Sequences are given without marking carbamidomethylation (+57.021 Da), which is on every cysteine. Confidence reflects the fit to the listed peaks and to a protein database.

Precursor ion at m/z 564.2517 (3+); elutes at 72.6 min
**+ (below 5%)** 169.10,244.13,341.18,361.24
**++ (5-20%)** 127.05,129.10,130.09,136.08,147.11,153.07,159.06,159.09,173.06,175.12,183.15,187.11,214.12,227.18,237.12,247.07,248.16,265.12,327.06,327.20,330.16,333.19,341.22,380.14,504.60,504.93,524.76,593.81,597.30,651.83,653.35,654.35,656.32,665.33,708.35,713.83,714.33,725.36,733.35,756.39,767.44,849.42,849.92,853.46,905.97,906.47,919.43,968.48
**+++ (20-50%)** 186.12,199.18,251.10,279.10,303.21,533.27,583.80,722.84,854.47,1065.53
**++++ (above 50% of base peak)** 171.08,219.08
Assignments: y1 at 147.11 | y2 at 333.19 | y4 at 597.30 | y5 at 725.36 | y6 at 853.46 | y7 at 968.48 | y8 at 1065.53 | y8^2 at 533.27 | y9^2 at 583.80 | y10^2 at 665.33 | y11^2 at 722.84 | b2 at 247.07 | y1-H2O at 129.10 | y1-NH3 at 130.09 | y8-NH3^2 at 524.76 | y10-H2O^2 at 656.32 | y11-H2O^2 at 713.83 | y11-NH3^2 at 714.33 | a2 at 219.08 | int(PDK) at 341.18 | int(DYT) at 380.14 | int(PDKQYT) at 733.35 | immonium Y at 136.08 | immonium W at 159.09
First choice: DMDYTPDKQYTWK, near certain, 99%
PTMs: none; Chemical formula: C76H107N17O25S; Calculated monoisotopic mass: 1689.7345 Da; Error: -0.7 ppm; Protein's organism: Nematostella vectensis; Cleavage: one end was not made by the enzyme

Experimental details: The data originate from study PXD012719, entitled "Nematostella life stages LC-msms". Species of origin: Nematostella vectensis. Protein digestion was performed with trypsin. Mass spectrometer: Q Exactive. Fragmentation method: HCD.